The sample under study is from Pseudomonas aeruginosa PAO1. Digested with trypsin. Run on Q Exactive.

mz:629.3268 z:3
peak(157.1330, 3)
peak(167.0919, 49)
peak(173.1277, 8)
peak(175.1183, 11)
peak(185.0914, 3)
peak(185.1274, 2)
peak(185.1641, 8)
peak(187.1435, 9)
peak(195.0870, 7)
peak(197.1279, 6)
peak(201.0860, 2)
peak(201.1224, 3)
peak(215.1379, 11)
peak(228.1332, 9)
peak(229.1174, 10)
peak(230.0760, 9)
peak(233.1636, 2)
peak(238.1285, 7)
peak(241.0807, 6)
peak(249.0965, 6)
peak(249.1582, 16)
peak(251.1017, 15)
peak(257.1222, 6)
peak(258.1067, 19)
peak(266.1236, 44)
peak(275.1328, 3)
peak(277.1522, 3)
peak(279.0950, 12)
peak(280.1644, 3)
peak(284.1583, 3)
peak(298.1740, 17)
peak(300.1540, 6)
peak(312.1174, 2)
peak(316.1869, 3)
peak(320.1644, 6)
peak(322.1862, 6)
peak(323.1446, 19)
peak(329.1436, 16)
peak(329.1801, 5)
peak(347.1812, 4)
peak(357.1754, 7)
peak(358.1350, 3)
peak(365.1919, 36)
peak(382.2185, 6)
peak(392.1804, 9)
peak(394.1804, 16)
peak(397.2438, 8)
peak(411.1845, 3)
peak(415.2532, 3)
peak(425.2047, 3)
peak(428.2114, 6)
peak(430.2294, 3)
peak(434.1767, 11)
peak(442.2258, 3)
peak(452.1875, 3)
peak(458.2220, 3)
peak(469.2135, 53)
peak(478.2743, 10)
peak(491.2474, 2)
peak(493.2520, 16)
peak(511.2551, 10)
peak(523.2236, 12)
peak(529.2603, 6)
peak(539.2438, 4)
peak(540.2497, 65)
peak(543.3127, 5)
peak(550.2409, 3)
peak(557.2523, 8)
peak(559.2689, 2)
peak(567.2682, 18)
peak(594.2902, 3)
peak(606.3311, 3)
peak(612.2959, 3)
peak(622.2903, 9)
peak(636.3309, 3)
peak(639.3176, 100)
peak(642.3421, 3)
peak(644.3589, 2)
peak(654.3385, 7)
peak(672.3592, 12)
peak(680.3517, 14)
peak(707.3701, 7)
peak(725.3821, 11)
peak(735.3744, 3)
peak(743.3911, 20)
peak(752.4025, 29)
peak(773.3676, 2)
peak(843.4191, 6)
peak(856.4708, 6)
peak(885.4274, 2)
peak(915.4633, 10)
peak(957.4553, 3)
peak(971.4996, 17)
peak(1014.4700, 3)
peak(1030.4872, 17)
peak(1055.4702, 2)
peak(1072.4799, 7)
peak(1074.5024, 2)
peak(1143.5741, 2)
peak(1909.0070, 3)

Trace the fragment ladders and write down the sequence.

The precursor m/z of 629.3268 at charge 3+ translates to a neutral mass of 1884.959 Da.

y series (read from the C-terminus; start 19.018, water plus a proton):
y2 275.1328: +256.1150 = possibly Q + Q
y3 469.2135: +194.0807 = H(+57.02)
y4 540.2497: +71.0362 = A
y5 639.3176: +99.0679 = V
y6 752.4025: +113.0849 = L/I
y7 915.4633: +163.0608 = Y
y8 1030.4872: +115.0239 = D
y9 1143.5741: +113.0869 = L/I
Subtract the last y ion from the whole peptide (MH+): 742.39 = a stretch that the mass alone does not identify

b series, N-terminal end first, starting from the mass of a proton (1.007):
b2 215.1379: +214.1306 = a mass that would fit L/I + T
b3 316.1869: +101.0490 = T
b4 415.2532: +99.0663 = V
b5 543.3127: +128.0595 = Q
b6 672.3592: +129.0465 = E
b7 743.3911: +71.0319 = A
b8 856.4708: +113.0797 = L/I
b9 971.4996: +115.0288 = D

Result: <gap 214.1306>TVQEALDYLVAH[Carbamidomethyl]<gap 256.1150>, incomplete where a mass is shown. Leu and Ile weigh the same, so both are written L.

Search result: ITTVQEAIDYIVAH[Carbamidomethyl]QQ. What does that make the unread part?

The gap of 214.1306 is IT, calculated 214.132.
The gap of 256.1150 is QQ, calculated 256.117.
Whole peptide: calculated 1884.958 Da, measured 1884.959.

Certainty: 0.90
Annotated peaks: 275.13 y_2, 469.21 y_3, 540.25 y_4, 639.32 y_5, 320.16 y_5^2, 752.40 y_6, 915.46 y_7, 1030.49 y_8, 1143.57 y_9, 215.14 b_2, 316.19 b_3, 415.25 b_4, 543.31 b_5, 672.36 b_6, 743.39 b_7, 856.47 b_8, 971.50 b_9, 257.12 y_2-18, 258.11 y_2-17, 452.19 y_3-17, 523.22 y_4-17, 622.29 y_5-17, 735.37 y_6-17, 197.13 b_2-18, 298.17 b_3-18, 397.24 b_4-18, 654.34 b_6-18, 725.38 b_7-18, 187.14 a_2, 644.36 a_6, 157.13 internal AI-28, 173.13 internal TV-28, 185.13 internal AI, 201.09 internal EA, 201.12 internal TV, 228.13 internal VQ, 229.12 internal ID, 238.13 internal AH[Carbamidomethyl]-28, 249.16 internal YI-28, 251.10 internal DY-28, 266.12 internal AH[Carbamidomethyl], 277.15 internal YI, 279.10 internal DY, 300.15 internal AID, 323.14 internal H[Carbamidomethyl]Q, 329.14 internal QEA, 329.18 internal TVQ, 357.18 internal VQE, 365.19 internal VAH[Carbamidomethyl], 392.18 internal IDY, 394.18 internal AH[Carbamidomethyl]Q, 428.21 internal VQEA, 430.23 internal TTVQ, 442.23 internal QEAI, 458.22 internal TVQE, 478.27 internal IVAH[Carbamidomethyl], 491.25 internal DYIV, 493.25 internal VAH[Carbamidomethyl]Q